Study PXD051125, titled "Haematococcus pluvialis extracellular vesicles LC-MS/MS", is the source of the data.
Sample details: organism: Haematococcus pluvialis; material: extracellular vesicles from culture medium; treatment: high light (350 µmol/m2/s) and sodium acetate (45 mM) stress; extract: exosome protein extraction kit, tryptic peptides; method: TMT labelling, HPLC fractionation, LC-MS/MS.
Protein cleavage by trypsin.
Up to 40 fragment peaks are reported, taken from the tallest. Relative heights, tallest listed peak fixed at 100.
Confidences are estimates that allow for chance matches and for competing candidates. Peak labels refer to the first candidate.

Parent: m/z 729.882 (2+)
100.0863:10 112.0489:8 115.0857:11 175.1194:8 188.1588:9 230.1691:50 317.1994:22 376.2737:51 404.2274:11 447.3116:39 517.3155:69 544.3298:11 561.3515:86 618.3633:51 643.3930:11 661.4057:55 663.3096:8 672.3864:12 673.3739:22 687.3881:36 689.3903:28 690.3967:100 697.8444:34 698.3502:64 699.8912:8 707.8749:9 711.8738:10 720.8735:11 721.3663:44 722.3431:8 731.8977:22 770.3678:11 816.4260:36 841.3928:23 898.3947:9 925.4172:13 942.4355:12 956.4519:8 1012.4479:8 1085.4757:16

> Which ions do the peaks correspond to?
- whole tag, 230.1691
- b1, 317.1994
- y1, 376.2737
- b2, 404.2274
- y2, 447.3116
- b3, 517.3155
- y3-17, 544.3298
- y3, 561.3515
- b4, 618.3633
- y4-18, 672.3864
- y4-17, 673.3739
- y4, 690.3967
- precursor-18^2, 720.8735
- precursor-17^2, 721.3663
- y5, 841.3928
- b6, 898.3947
- y6-17, 925.4172
- y6, 942.4355
- b7, 1012.4479

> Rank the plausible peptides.
[TMT6plex]-SSLTC[Trioxidation]ENAK[TMT6plex]
P(correct): 0.90
Not ruled out: none

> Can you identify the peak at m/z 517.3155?
m/z 517.3155 = b3; the first 3 residues (SSL), charge 1+.